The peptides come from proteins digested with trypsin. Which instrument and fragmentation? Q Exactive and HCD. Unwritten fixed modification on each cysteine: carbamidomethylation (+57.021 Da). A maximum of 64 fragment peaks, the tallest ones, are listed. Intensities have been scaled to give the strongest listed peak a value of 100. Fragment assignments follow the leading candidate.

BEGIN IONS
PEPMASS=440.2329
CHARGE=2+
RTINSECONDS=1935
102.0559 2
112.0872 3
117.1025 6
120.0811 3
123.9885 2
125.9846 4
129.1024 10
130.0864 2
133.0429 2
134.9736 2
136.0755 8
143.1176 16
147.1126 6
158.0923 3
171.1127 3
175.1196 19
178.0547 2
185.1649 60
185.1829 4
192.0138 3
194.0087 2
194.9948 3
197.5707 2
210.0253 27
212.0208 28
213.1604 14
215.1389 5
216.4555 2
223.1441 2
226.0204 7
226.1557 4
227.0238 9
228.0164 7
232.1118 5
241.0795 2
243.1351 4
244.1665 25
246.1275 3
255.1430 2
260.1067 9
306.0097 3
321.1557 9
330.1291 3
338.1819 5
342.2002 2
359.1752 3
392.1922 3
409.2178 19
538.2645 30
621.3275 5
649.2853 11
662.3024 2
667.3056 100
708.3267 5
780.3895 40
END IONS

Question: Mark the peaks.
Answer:
y1 +R: 175.1196
y2 +Y: 338.1819
y3 +A: 409.2178
y4 +E: 538.2645
y5 +E: 667.3056
y6 +L: 780.3895
b2 +VL: 213.1604
b3 +E: 342.2002
y1-NH3: 158.0923
y2-NH3: 321.1557
y3-NH3: 392.1922
y5-H2O: 649.2853
a2: 185.1649
internal LE-CO: 215.1389
internal LE: 243.1351
internal EEA: 330.1291
E immonium: 102.0559
R-NH3 immonium: 112.0872
Y immonium: 136.0755

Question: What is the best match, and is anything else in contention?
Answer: VLEEAYR
Estimated confidence: confident, 99%

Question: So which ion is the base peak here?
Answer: m/z 667.3056, ion y5, the last 5 residues (EEAYR), charge 1+.